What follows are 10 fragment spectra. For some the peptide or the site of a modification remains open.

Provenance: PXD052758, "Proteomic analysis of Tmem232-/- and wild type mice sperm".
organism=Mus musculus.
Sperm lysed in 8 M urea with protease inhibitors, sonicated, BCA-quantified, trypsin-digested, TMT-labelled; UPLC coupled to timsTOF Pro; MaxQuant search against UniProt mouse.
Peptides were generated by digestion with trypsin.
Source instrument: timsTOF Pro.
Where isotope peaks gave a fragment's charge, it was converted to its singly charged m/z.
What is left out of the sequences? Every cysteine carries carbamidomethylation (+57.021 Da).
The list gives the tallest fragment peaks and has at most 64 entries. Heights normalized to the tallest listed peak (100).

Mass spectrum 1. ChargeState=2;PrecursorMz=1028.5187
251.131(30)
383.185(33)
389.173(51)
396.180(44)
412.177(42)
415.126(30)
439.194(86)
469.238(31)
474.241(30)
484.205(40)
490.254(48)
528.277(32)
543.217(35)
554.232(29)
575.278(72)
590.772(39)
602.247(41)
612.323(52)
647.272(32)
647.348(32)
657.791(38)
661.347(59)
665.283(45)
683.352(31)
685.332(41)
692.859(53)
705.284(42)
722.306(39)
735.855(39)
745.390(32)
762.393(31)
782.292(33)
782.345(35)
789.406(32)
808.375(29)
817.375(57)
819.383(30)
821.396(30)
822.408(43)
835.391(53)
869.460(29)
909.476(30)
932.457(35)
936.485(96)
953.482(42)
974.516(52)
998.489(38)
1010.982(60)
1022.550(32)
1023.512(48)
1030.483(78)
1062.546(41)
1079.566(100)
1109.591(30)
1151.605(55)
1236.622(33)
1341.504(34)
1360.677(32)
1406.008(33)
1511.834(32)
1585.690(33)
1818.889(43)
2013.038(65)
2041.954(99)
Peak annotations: 484.21 [b5-H2O] | 490.25 [y4] | 647.27 [b6-H2O] | 661.35 [y5] | 665.28 [b6] | 705.28 [b7-NH3] | 722.31 [b7] | 762.39 [y6] | 817.38 [b8-H2O] | 835.39 [b8] | 1022.55 [y8] | 1062.55 [y9-NH3] | 1079.57 [y9]
Best hit: ANNTTYGLAAGLFTK[+43.0058]DLDK (50%); else ANNTTYGLAAGLFTKDLDK[+43.0058] (40%)

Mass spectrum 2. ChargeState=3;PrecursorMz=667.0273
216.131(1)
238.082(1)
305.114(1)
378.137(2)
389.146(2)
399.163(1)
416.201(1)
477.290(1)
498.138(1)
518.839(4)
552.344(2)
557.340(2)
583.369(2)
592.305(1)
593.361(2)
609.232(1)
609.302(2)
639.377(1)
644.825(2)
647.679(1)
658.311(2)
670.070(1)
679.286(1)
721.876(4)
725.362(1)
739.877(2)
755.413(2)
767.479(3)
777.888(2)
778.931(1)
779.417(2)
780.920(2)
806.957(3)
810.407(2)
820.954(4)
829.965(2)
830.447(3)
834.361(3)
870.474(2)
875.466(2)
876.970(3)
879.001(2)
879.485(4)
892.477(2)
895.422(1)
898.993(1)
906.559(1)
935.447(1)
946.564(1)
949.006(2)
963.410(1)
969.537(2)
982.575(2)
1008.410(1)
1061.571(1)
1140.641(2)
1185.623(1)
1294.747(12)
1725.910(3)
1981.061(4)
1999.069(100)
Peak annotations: 518.84 [y9 2+] | 557.34 [y5] | 721.88 [b12 2+] | 767.48 [y7] | 778.93 [y13 2+] | 834.36 [b7] | 906.56 [y8-NH3] | 963.41 [b8] | 1294.75 [y11] | 1725.91 [b15] | 1999.07 [parent]
Best hit: M[+15.9949]LVT[-18.0106]FDEELRPLPVSVR (35%); else none of these (65%)

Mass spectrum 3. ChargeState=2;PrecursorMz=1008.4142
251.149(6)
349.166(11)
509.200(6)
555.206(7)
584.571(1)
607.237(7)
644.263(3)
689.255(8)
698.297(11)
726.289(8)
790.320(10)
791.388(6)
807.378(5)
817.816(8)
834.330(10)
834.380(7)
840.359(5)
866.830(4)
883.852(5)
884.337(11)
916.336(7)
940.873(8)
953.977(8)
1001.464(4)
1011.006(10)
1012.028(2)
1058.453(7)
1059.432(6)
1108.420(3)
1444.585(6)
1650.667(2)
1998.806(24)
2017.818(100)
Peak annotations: none
Best hit: no reliable match

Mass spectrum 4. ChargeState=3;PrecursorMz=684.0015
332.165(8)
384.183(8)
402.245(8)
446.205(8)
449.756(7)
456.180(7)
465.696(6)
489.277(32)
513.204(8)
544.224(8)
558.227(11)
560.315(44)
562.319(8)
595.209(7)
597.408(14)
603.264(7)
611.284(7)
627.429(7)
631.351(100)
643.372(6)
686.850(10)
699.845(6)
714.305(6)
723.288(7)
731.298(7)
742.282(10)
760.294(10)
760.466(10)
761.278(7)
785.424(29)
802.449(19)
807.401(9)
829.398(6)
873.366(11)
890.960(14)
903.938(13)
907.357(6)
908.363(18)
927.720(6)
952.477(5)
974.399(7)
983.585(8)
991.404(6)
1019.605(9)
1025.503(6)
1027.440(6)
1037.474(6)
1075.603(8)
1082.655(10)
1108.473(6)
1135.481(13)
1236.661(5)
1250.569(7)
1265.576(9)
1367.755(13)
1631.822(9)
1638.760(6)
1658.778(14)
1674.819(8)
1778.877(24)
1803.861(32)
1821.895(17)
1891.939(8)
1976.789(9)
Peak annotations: 402.25 [y3] | 449.76 [y8-NH3 2+] | 489.28 [y4] | 560.32 [y5] | 631.35 [y6] | 785.42 [y7-NH3] | 802.45 [y7] | 829.40 [y15-NH3 2+] | 1025.50 [parent 2+] | 1674.82 [y15] | 1803.86 [y16-H2O] | 1821.90 [y16]
Best hit: DLFSDGHSEFLK[+43.0058]AASNLR (40%); else none of these (60%)

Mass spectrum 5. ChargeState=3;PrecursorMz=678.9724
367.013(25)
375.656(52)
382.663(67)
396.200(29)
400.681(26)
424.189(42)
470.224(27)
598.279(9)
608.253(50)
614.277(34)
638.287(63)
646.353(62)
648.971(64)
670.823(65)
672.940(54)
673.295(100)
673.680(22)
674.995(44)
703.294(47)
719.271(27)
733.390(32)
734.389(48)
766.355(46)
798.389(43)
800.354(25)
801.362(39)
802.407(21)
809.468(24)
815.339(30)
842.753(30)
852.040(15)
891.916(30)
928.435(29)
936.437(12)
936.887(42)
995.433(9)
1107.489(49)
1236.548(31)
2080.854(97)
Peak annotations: 400.68 [b7 2+] | 470.22 [b4] | 608.25 [b11 2+] | 614.28 [b6] | 646.35 [y5] | 673.30 [parent-NH3 3+] | 733.39 [y6] | 800.35 [b7] | 802.41 [y7-H2O] | 1107.49 [y10]
Best hit: PKDEGSWQDGDSSQEITR (90%)
Modifications: none
Formula: C83H127N25O35
Error: +1.3 ppm
Backbone bonds with an ion: 7 of 17

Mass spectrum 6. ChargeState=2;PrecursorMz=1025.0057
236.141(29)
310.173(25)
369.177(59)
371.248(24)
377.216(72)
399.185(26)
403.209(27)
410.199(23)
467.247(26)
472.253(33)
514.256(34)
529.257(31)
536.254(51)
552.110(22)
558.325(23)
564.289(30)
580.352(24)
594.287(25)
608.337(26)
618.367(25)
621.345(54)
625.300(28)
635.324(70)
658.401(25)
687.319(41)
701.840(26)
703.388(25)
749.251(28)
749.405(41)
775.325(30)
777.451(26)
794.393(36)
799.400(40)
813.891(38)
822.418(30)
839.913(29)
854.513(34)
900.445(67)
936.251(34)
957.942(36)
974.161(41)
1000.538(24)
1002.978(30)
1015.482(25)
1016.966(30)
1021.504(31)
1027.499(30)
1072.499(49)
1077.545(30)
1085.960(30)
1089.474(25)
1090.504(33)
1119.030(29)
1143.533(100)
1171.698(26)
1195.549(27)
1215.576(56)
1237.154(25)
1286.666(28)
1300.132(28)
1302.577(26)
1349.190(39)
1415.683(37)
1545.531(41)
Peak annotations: none
Best hit: no reliable match

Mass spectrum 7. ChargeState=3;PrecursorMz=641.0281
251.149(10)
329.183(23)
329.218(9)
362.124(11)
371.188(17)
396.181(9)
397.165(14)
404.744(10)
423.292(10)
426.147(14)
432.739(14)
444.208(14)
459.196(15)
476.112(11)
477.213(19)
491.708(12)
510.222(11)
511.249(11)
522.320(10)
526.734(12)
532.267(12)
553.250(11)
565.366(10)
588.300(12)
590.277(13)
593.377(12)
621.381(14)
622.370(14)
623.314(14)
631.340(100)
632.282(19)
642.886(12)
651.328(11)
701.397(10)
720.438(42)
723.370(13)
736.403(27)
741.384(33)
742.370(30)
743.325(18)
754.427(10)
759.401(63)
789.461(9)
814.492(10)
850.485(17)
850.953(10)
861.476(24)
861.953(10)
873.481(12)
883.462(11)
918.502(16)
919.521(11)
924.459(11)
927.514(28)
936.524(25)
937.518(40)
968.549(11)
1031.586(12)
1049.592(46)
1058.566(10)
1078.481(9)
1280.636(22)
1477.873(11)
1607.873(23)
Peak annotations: 329.18 [y3-NH3] | 444.21 [y4-NH3] | 593.38 [a6] | 621.38 [b6] | 631.34 [y6] | 720.44 [b7] | 741.38 [y7-H2O] | 742.37 [y7-NH3] | 759.40 [y7] | 789.46 [b8-H2O] | 918.50 [b9-H2O] | 936.52 [b9] | 968.55 [y9-NH3] | 1031.59 [b10-H2O] | 1049.59 [b10] | 1607.87 [y15]
Best hit: SLILGHVSELLQGIDQAK (90%)
Modifications: none
Formula: C85H145N23O27
Error: -2.9 ppm
Backbone bonds with an ion: 7 of 17

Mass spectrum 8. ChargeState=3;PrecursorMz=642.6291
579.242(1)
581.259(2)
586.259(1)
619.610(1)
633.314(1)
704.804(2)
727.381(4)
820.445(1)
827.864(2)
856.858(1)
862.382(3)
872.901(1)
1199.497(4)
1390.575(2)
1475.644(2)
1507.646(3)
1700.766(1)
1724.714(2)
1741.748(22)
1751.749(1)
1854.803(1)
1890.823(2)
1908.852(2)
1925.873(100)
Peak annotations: 704.80 [y12 2+] | 727.38 [y5] | 827.86 [y14 2+] | 862.38 [y15-H2O 2+] | 1199.50 [b12] | 1390.58 [y12-H2O] | 1475.64 [b14] | 1507.65 [y13] | 1724.71 [y15-NH3] | 1741.75 [y15] | 1751.75 [b16] | 1854.80 [y16] | 1925.87 [parent]
Best hit: AISFVGSNQAGEYIFER, carrying a calcium ion in place of two protons (+37.947 Da) at an undetermined site (90%)

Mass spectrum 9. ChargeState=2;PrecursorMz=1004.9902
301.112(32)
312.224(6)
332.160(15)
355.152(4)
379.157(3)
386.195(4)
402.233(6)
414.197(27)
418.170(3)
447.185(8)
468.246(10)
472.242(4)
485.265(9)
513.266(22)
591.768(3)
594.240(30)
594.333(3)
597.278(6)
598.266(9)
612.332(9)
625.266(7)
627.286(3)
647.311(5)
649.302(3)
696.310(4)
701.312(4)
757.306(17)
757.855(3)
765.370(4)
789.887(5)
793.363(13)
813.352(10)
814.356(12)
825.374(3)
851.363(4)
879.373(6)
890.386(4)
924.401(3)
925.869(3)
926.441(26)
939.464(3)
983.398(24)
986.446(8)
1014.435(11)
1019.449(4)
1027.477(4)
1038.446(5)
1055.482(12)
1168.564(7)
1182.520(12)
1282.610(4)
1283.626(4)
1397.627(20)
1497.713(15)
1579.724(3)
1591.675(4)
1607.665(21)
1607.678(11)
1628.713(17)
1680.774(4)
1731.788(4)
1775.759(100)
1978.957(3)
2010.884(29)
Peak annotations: 301.11 [b3] | 414.20 [b4] | 418.17 [y3-NH3] | 513.27 [b5] | 594.33 [b6-H2O] | 598.27 [y4] | 612.33 [b6] | 789.89 [y13-NH3 2+] | 813.35 [y6] | 926.44 [y7] | 1038.45 [y8-NH3] | 1055.48 [y8] | 1168.56 [y9] | 1282.61 [y10] | 1397.63 [y11]
Best hit: N[+0.9840]GQLVVDNLEINTYQCK (95%)
Modifications: deamidation on N1
Formula: C85H137N23O31S
Error: +4.3 ppm
Backbone bonds with an ion: 10 of 16

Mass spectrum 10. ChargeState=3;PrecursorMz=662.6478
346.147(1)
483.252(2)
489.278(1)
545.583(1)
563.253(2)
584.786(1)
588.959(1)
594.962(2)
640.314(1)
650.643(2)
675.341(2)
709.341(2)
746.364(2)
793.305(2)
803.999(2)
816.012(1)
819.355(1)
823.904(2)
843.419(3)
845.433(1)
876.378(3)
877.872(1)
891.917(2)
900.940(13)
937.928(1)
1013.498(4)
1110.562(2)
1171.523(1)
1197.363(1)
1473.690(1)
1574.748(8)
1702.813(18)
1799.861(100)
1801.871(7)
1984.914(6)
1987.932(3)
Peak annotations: none
Best hit: no peptide assigned